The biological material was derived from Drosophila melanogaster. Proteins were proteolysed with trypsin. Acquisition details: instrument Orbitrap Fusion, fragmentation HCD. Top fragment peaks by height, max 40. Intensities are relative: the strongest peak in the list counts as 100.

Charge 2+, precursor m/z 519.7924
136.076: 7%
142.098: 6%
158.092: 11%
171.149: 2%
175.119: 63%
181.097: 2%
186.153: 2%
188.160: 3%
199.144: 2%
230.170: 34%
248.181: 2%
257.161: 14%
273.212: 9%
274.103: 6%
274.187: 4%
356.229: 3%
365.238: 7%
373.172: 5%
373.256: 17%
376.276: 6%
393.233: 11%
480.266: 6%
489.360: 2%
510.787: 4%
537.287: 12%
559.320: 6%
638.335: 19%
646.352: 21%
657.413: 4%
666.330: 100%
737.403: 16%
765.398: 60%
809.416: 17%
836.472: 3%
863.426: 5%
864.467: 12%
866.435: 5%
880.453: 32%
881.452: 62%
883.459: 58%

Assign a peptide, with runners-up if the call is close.
[+229.1629]-YSGEVVR
Match confidence: 0.99

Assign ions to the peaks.
175.12,y1
274.19,y2
373.26,y3
559.32,y5
646.35,y6
393.23,b1
480.27,b2
537.29,b3
666.33,b4
765.40,b5
864.47,b6
158.09,y1-NH3
257.16,y2-NH3
356.23,y3-NH3
365.24,a1
638.34,a4
737.40,a5
836.47,a6
510.79,parent-H2O++
171.15,int(VV-CO)
199.14,int(VV)
274.10,int(SGE)
373.17,int(SGEV)
136.08,Y immonium
230.17,cleaved tag

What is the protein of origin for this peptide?
Nahoda protein (nahoda, Q9GP66), residues 1318 to 1324.

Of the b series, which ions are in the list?
b1, b2, b3, b4, b5 and b6.

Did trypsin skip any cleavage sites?
Missed cleavages: none.